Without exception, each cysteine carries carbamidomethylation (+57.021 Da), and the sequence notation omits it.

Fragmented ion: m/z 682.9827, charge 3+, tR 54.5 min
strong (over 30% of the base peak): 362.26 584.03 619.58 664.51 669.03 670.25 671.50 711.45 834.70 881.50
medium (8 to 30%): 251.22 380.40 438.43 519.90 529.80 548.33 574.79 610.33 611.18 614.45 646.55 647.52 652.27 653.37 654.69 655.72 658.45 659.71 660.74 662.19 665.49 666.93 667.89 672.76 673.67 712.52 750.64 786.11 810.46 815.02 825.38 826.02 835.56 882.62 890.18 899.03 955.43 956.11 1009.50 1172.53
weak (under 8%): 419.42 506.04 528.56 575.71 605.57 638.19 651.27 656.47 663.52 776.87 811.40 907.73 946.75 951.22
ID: HLEPHTCYQAVYENASK, probability 99%
Calculated monoisotopic mass: 2045.9265 Da
Explained intensity: 57%
Bond coverage: 15 of 16
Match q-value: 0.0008
Source protein: Phosphatidylserine decarboxylase proenzyme 1, mitochondrial (PSD1, P39006)
Observed mass: 2045.926 Da
Matched peaks: 419.42 [y4]; 548.33 [y5]; 711.45 [y6]; 810.46 [y7]; 881.50 [y8]; 1009.50 [y9]; 1172.53 [y10]; 666.93 [y11²⁺]; 786.11 [y13²⁺]; 834.70 [y14²⁺]; 955.43 [y16²⁺]; 251.22 [b2]; 380.40 [b3]; 614.45 [b5]; 438.43 [b7²⁺]; 519.90 [b8²⁺]; 584.03 [b9²⁺]; 619.58 [b10²⁺]; 669.03 [b11²⁺]; 750.64 [b12²⁺]; 815.02 [b13²⁺]; 907.73 [b15²⁺]; 605.57 [b15³⁺]; 951.22 [b16²⁺]; 776.87 [y13-H2O²⁺]; 946.75 [y16-H2O²⁺]; 362.26 [b3-H2O]; 574.79 [b9-H2O²⁺]; 610.33 [b10-H2O²⁺]; 712.52 [y6 M+1]; 811.40 [y7 M+1]; 882.62 [y8 M+1]

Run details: In terms of species, the sample is from Saccharomyces cerevisiae. The sample: material: daughter cells; treatment: alpha-factor synchronization; time: one cell cycle after G1 release; fraction: fraction 11. The protein sample was treated with trypsin for digestion. Source instrument: LTQ Orbitrap. Fragment m/z values are accurate only to about 0.5.